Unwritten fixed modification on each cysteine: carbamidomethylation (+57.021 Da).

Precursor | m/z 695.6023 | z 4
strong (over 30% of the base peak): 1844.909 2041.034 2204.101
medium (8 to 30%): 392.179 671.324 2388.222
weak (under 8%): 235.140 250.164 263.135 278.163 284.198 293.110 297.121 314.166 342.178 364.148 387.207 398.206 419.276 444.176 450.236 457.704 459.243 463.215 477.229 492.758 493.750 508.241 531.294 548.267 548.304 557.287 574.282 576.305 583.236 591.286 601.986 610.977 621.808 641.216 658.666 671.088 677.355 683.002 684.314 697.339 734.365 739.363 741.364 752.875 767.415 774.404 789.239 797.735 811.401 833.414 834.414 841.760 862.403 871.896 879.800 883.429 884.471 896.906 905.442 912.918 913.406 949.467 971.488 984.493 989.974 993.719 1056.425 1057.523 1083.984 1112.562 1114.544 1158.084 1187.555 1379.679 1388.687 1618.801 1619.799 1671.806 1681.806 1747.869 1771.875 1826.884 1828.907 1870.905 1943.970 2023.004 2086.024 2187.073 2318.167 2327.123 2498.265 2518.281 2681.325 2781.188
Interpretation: VYEALYPVPQHELQQGQKPDFHR
ID confidence: 99%
Calculated monoisotopic mass: 2778.3878 Da
Precursor error: -2.8 ppm
Intensity explained: 70%
Backbone bonds with an ion: 15 of 22
Protein: UPF0462 protein C4orf33 homolog (D3Ertd751e, Q8BGN2)
Protein positions: 145-167
Order not shown by the fragments: V1-Y2, H11-E12, L13-Q14, G16-K18, F21-R23
Peak labels: y3 +FHR at 459.24 | y4 +D at 574.28 | y5 +P at 671.32 | y8 +GQK at 984.49 | y8(2+) at 492.76 | y9 +Q at 1112.56 | y11(2+) +LQ at 677.36 | y13 +HE at 1619.80 | y14 +Q at 1747.87 | y15 +P at 1844.91 | y16 +V at 1943.97 | y17 +P at 2041.03 | y18 +Y at 2204.10 | y20 +AL at 2388.22 | b2 +VY at 263.14 | b3 +E at 392.18 | b4 +A at 463.22 | b5 +L at 576.31 | b6 +Y at 739.36 | b14(2+) at 834.41 | b20(3+) at 774.40 | y9-NH3(2+) at 548.27 | y15-H2O at 1826.88 | y17-H2O at 2023.00 | y18-NH3 at 2187.07 | a2 at 235.14 | a5 at 548.30 | internal-YEA at 364.15

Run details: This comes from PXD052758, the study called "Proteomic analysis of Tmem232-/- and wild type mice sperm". Sample source (organism): Mus musculus. Sample details: material: sperm from caudal epididymis; time: 8 weeks old; multiplexed genotypes: Tmem232 knockout and wild type. The proteins were cleaved with trypsin. Data acquired on timsTOF Pro. Fragment peaks have been charge-reduced to 1+ wherever their charge could be determined.